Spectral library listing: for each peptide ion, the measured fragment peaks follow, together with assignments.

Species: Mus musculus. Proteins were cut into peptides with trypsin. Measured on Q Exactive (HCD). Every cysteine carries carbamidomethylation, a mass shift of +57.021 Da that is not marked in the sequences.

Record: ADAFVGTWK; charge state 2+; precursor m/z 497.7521
70.065	27	?
71.073	7	?
72.081	31	immonium V
74.060	4	immonium T
84.044	8	?
84.081	12	immonium K-17
86.096	100	?
88.039	2	immonium D
101.070	3	?
102.055	5	?
104.107	53	?
110.071	5	?
112.112	2	?
115.086	3	?
120.080	18	immonium F
121.568	2	?
127.086	3	?
128.106	3	?
129.101	14	y(1)-18
130.064	6	?
130.086	7	y(1)-17
133.042	2	?
136.075	16	?
136.830	2	?
141.065	4	?
143.117	2	?
144.905	2	?
147.112	11	y(1)
148.096	3	?
155.080	2	?
157.060	2	?
159.076	3	a(2)
159.091	8	immonium W
159.112	3	?
162.091	3	?
172.132	2	?
173.127	4	?
175.118	8	?
178.052	3	?
187.070	7	b(2)
204.461	5	?
204.479	54	?
204.489	12	?
249.122	18	?
252.247	2	?
258.108	2	b(3)
258.144	2	?
262.138	3	?
277.118	2	?
302.885	9	?
333.190	2	y(2)
372.164	3	?
380.426	2	?
418.069	2	?
418.108	2	?
418.168	3	?
479.821	3	?
491.261	5	y(4)
511.669	2	?
590.328	6	y(5)
676.278	3	?
718.382	3	?
789.374	2	?
808.298	3	?
How sure: 98%

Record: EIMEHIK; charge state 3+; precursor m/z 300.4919
69.070	4	?
70.065	6	?
72.081	17	?
74.061	4	y(1)^2
84.044	30	immonium E-18
84.081	17	immonium K-17
86.097	100	immonium L/I
87.044	2	?
99.044	4	?
102.055	6	a(1)
104.053	47	immonium M
104.107	14	?
110.071	12	immonium H
113.060	3	?
126.091	2	?
129.065	23	?
129.102	13	y(1)-18
130.086	10	y(1)-17
147.112	17	y(1)
157.133	11	?
169.133	5	?
172.133	3	?
175.118	9	?
185.128	5	?
187.108	3	?
188.074	4	?
197.128	55	?
199.132	3	y(3)^2
206.064	12	?
206.079	5	?
206.087	5	?
206.096	4	?
206.105	3	?
215.139	4	a(2)
217.136	2	?
221.103	4	?
223.154	7	int. HI-28
230.868	2	?
232.111	3	?
233.094	5	int. ME-28
247.117	6	?
249.097	10	int. EH-18
251.149	9	int. HI
254.646	9	y(4)-18^2
260.196	8	y(2)
261.090	2	int. ME
267.108	12	int. EH
272.170	9	?
274.186	2	?
277.863	2	?
302.875	3	?
305.171	2	?
311.162	4	?
329.171	9	y(5)^2
362.182	3	int. EHI-18
380.191	8	int. EHI
387.270	2	?
397.254	8	y(3)
398.147	9	int. MEH
416.260	11	?
487.297	7	?
508.287	9	y(4)-18
526.297	18	y(4)
657.339	2	y(5)
How sure: 98%